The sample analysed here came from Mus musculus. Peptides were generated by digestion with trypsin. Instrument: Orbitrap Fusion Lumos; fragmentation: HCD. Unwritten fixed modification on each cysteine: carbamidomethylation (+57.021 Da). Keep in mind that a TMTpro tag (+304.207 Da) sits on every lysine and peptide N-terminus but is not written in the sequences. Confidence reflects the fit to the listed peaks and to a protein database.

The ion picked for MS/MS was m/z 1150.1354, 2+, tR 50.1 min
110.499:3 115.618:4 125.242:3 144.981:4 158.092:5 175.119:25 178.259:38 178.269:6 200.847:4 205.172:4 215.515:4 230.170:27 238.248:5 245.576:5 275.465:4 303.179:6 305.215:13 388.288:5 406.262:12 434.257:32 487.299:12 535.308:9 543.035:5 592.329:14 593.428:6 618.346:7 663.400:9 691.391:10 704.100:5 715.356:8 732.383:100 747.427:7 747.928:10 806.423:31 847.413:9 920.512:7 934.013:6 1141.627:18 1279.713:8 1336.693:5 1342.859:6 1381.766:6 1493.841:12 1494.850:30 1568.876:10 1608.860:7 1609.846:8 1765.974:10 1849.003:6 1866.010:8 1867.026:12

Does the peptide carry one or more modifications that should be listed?
No, nothing to report.

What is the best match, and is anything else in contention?
#1 ETGVDLTKDNMALQR (99%)

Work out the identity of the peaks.
158.092  y1-NH3
175.119  y1
303.179  y2
305.215  cleaved tag
406.262  a1
434.257  b1
487.299  y4
535.308  b2
592.329  b3
618.346  y5
663.400  a4
691.391  b4
715.356  y6-NH3
732.383  y6
747.427  y10^2
747.928  y10^2 iso1
806.423  b5
847.413  y7
1141.627  precursor-NH3^2
1279.713  y8
1493.841  y10
1608.860  y11
1849.003  y14-NH3
1866.010  y14
1867.026  y14 iso1